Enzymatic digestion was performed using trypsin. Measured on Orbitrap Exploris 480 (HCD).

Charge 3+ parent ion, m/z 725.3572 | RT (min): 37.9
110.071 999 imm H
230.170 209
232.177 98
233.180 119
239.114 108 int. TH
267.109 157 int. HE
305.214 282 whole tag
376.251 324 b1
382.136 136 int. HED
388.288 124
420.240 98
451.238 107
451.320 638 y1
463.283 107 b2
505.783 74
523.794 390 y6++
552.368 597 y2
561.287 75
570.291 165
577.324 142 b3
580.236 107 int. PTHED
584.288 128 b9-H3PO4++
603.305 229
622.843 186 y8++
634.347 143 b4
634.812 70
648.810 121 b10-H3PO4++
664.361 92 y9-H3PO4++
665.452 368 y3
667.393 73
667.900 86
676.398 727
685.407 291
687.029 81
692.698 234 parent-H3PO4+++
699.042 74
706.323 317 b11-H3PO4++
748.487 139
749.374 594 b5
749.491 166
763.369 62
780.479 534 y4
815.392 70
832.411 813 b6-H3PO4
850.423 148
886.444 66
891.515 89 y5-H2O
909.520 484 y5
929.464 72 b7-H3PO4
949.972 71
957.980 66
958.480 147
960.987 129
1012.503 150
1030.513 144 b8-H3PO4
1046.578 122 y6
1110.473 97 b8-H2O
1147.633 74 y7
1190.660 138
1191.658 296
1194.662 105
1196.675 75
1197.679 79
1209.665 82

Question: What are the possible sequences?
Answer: (tmtpro)-ASNGDT(ph)PTHEDLTK(tmtpro)
Match confidence: confident

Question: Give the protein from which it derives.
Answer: Protein 4.1 (EPB41, P11171), residues 55 to 68.

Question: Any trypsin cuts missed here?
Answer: Count: 0.